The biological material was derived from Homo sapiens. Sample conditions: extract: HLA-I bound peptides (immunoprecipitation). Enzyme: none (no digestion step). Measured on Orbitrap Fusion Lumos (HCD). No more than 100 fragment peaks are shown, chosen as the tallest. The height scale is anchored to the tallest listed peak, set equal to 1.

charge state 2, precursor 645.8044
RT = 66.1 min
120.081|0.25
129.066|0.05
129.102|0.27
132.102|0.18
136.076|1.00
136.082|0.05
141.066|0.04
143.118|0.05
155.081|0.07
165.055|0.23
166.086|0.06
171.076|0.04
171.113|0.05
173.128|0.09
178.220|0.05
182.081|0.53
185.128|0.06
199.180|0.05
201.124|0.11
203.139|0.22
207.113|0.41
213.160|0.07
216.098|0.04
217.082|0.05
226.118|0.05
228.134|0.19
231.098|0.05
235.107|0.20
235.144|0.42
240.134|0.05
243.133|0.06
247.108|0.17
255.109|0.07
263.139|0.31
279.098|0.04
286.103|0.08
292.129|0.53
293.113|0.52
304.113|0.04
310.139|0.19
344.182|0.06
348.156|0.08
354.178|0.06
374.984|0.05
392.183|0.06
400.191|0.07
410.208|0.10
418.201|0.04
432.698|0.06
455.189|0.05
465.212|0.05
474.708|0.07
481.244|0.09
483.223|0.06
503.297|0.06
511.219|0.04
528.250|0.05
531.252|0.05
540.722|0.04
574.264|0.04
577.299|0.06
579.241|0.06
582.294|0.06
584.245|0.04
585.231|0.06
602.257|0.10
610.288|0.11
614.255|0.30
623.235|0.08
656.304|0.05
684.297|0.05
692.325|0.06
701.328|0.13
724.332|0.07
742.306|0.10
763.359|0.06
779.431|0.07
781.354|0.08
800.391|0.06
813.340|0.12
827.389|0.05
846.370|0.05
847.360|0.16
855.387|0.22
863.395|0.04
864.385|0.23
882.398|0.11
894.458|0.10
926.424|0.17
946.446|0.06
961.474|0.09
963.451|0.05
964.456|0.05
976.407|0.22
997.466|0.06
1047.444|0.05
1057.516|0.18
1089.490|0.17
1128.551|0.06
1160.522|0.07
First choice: YVFAENGTVQY
Probability correct: 99%
Formula: C60H83N13O19
Bond coverage: 9 of 10
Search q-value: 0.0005
Protein: Phosphomannomutase 1 (PMM1, Q92871)
Protein positions: 75-85
Protein's organism: Homo sapiens
Residues the ladder does not order: Y1-V2
What each peak is: 136.08: imm. Y, 182.08: y1, 292.13: y2-H2O, 293.11: y2-NH3, 235.14: a2, 263.14: b2, 120.08: imm. F, 864.39: b8-H2O, 310.14: y2, 882.40: b8, 610.29: b5, 410.21: b3, 481.24: b4, 781.35: b7, 348.16: internal FAE, 724.33: b6, 582.29: a5, 392.18: y3-NH3, 964.46: b9-H2O isotope, 963.45: b9-H2O, 863.40: y8-H2O
Further peaks fit a co-eluting peptide: YAYDGKDYIAL/2 at m/z 646.32, with 132.10: y1, 203.14: y2, 235.11: b2, 779.43: y7, 813.34: b7, 894.46: y8, 976.41: b8, 1057.52: y9, 1089.49: b9, 1128.55: y10, 1160.52: b10